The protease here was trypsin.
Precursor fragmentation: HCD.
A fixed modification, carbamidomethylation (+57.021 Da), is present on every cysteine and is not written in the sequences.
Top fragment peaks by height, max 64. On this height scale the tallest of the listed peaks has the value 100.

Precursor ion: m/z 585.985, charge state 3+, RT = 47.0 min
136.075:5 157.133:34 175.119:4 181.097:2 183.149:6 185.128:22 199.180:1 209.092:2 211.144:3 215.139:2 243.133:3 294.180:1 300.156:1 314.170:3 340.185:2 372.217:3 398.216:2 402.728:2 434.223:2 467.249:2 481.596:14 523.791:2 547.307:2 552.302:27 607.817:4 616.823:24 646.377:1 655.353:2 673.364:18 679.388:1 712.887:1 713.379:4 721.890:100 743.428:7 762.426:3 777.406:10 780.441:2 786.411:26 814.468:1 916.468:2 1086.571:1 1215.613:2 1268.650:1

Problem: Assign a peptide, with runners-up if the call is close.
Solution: ALEPLEGLETMRQLR
Confidence: 99%
Alternatives: nothing close

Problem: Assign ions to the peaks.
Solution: y12(2+) at 721.890, a2 at 157.133, y9(2+) at 552.302, y13(2+) at 786.411, y10(2+) at 616.823, b2 at 185.128, y11(2+) at 673.364, y12(3+) at 481.596, y13-H2O(2+) at 777.406, int PL-CO at 183.149, y10-H2O(2+) at 607.817, y12-NH3(2+) at 713.379, y1 at 175.119, int PL at 211.144, int LE at 243.133, b3 at 314.170, y6(2+) at 402.728, y7(2+) at 467.249, y8(2+) at 523.791, int LE-CO at 215.139, int LEP at 340.185, y7-NH3 at 916.468, y10-NH3 at 1215.613, y12-H2O(2+) at 712.887, y9-NH3 at 1086.571, int LEG at 300.156